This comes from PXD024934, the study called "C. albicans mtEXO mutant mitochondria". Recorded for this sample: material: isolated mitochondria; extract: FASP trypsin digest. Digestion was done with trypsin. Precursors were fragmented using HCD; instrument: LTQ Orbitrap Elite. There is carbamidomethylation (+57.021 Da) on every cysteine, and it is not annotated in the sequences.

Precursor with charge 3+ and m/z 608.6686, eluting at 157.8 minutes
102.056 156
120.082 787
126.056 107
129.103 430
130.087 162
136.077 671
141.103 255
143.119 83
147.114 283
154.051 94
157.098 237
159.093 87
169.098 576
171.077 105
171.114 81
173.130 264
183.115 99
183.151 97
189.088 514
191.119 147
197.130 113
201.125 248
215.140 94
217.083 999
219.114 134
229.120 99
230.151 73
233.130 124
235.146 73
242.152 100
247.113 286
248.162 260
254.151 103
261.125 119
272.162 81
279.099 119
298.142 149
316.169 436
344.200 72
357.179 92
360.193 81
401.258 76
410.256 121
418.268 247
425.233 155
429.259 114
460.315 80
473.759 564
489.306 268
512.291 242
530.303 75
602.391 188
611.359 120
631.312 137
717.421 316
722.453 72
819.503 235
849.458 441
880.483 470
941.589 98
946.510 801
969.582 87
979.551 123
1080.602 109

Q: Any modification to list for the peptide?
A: No modifications to list.

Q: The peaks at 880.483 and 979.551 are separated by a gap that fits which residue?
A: The step is 99.068; valine (V) has residue mass 99.068 and matches it.

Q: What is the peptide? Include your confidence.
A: {"SEVPAFLTVYDIAGLTK": "99%"}

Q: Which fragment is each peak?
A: 102.056 -> imm E; 120.082 -> imm F; 129.103 -> y1-H2O; 130.087 -> y1-NH3; 136.077 -> imm Y; 141.103 -> int PA-CO; 143.119 -> int GL-CO; 147.114 -> y1; 169.098 -> int PA; 171.114 -> int GL; 189.088 -> a2; 191.119 -> int AF-CO; 197.130 -> int VP; 201.125 -> y4-NH3++; 215.140 -> int LT; 217.083 -> b2; 219.114 -> int AF; 229.120 -> int EV; 230.151 -> y2-H2O; 242.152 -> int IAG; 248.162 -> y2; 254.151 -> int GLT-H2O; 272.162 -> int GLT; 279.099 -> int YD; 298.142 -> b3-H2O; 316.169 -> int PAF; 357.179 -> int DIAG; 418.268 -> y4; 489.306 -> y5; 530.303 -> int PAFLT; 602.391 -> y6; 631.312 -> b6; 717.421 -> y7; 880.483 -> y8; 979.551 -> y9; 1080.602 -> y10

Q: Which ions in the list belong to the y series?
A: y1, y2, y4, y5, y6, y7, y8, y9 and y10.

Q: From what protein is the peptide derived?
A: Obg-like ATPase 1 (YBN5, A0A1D8PDE8), residues 82 to 98.

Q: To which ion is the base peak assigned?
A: mz=217.083; ion=b2; description=the first 2 residues (SE), charge 1+